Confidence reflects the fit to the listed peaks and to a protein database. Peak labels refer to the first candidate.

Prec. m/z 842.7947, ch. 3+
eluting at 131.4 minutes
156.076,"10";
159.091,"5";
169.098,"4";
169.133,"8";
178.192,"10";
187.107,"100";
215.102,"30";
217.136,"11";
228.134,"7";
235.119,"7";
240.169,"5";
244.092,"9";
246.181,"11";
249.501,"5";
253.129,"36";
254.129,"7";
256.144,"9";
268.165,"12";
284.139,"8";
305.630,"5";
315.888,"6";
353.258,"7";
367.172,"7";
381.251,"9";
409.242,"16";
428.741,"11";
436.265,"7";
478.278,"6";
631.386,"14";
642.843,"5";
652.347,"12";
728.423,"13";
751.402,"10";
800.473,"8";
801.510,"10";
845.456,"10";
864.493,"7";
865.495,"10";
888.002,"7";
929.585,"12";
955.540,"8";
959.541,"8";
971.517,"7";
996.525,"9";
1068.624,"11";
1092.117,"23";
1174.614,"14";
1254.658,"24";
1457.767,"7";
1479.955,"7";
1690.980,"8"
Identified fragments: 246.181 y2 | 409.242 y3 | 971.517 y8 | 1254.658 y10 | 845.456 y14++ | 1092.117 y19++ | 215.102 b2 | 187.107 a2 | 268.165 int(PGI) | 381.251 int(PGIL) | 436.265 int(HGLK) | 631.386 int(PGILLH) | 159.091 imm. W
Peptide candidates:
1. DVEPGILLHGLKPWTQYAVYVK - strong
Molecular formula: C121H184N28O31 | Monoisotopic mass: 2525.3682 Da | Backbone bonds with an ion: 7 of 21 | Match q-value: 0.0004 | Measured neutral mass: 2525.362 Da

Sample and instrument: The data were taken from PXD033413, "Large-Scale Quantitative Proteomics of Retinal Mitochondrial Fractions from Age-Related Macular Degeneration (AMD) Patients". Taxon: Homo sapiens. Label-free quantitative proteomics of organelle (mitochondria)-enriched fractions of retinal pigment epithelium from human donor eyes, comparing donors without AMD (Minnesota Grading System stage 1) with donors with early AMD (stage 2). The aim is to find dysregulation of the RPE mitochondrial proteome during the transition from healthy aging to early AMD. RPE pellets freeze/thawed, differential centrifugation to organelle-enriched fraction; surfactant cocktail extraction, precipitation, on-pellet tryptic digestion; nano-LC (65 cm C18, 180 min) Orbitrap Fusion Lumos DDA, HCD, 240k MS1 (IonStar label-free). Conditions of this sample: material: retinal pigment epithelium, organelle-enriched fraction; clinical group: early AMD (Minnesota Grading System stage 2). enzyme=trypsin. Acquisition was done on Orbitrap Fusion Lumos.